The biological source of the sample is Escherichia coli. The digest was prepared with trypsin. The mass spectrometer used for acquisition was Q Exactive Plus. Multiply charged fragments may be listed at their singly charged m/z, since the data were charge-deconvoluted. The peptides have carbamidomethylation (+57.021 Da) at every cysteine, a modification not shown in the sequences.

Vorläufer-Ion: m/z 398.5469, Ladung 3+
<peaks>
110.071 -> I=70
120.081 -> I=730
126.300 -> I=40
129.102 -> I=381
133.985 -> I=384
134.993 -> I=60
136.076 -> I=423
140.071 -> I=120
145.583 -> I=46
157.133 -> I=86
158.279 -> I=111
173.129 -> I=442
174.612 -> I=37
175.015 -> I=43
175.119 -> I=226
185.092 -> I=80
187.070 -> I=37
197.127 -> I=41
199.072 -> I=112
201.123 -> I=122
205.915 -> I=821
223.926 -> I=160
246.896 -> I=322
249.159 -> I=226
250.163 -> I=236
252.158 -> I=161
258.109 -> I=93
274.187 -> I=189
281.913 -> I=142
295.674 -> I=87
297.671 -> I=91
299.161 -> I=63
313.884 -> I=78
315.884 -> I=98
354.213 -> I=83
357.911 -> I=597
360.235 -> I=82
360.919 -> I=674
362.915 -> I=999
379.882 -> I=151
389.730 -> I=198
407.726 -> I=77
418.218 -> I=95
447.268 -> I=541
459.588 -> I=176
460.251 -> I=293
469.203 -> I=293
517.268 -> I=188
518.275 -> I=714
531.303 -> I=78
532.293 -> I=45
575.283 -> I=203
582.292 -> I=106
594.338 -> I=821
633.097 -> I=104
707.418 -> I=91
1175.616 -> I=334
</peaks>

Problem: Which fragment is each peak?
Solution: y5 (594.338), imm F (120.081), y4 (447.268), b5-H2O (469.203), y1 (175.119), y7^2+ (389.730), b6-H2O (582.292), int DAA (258.109), y5^2+ (297.671), y6 (707.418), y6^2+ (354.213), y3 (360.235)

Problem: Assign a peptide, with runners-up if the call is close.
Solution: QTDAALFSGKR (almost certain, 99%)

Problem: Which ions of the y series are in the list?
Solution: y1, y3, y4, y5, y6 and y7.